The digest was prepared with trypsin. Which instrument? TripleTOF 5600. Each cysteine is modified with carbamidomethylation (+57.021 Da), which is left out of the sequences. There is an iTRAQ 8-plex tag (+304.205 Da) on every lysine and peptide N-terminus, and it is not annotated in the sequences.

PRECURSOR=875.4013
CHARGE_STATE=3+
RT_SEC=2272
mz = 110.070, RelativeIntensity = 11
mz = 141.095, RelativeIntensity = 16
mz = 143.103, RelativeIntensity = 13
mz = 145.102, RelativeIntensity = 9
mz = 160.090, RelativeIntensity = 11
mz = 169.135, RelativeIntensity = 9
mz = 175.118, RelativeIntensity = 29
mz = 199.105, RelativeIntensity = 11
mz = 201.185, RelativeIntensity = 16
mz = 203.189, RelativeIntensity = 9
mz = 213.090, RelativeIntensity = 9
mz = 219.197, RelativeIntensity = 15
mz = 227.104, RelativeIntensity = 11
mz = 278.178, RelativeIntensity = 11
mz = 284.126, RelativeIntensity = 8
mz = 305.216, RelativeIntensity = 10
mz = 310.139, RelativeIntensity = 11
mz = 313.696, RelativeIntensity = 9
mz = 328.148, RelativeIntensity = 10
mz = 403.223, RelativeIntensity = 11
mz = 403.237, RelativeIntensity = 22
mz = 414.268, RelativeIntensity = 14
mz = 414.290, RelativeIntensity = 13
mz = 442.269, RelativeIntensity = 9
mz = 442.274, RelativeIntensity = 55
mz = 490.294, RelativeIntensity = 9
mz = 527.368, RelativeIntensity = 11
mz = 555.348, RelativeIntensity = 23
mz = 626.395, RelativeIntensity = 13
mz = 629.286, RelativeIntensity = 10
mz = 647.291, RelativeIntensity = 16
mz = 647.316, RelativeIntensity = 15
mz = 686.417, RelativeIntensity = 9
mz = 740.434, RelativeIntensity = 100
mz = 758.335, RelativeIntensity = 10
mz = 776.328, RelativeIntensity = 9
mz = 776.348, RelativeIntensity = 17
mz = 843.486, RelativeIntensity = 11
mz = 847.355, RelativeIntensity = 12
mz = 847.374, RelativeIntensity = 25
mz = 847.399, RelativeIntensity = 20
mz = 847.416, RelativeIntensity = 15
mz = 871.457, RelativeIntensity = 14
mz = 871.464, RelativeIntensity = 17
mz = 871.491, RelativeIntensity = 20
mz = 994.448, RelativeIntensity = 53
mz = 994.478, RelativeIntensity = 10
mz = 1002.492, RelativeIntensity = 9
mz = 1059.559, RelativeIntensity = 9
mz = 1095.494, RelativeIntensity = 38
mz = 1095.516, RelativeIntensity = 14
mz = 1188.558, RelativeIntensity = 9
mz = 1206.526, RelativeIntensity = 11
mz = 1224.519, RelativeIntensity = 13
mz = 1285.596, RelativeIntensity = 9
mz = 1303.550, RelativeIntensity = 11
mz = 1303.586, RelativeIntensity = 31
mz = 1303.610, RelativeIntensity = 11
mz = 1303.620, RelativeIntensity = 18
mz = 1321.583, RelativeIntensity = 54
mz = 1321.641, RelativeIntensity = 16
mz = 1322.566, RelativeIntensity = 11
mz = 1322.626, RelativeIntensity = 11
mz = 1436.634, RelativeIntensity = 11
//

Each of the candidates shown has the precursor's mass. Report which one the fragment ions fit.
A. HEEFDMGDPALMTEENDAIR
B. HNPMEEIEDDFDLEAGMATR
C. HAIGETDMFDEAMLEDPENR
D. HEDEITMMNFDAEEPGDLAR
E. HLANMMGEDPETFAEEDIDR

Candidate E: HLANMMGEDPETFAEEDIDR. b and y ions that find a matching peak: 3 for A, 2 for B, 4 for C, 2 for D and 20 for E.

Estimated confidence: confident, 99%
Marked peaks:
740.434,b4
1321.583,y11
994.448,y8
1095.494,y9
1303.586,y11-H2O
175.118,y1
847.374,y7
555.348,b2
776.348,y6
871.464,b5
647.291,y5
414.268,a1
1224.519,y10
626.395,b3
527.368,a2
1436.634,y12
1206.526,y10-H2O
403.223,y3
110.070,imm(H)
278.178,b2^2
310.139,int. PET-H2O
1303.610,b9
629.286,y5-H2O
758.335,y6-H2O
328.148,int. PET
1285.596,b9-H2O
442.269,b1
1059.559,b7
313.696,b3^2
1002.492,b6
1188.558,b8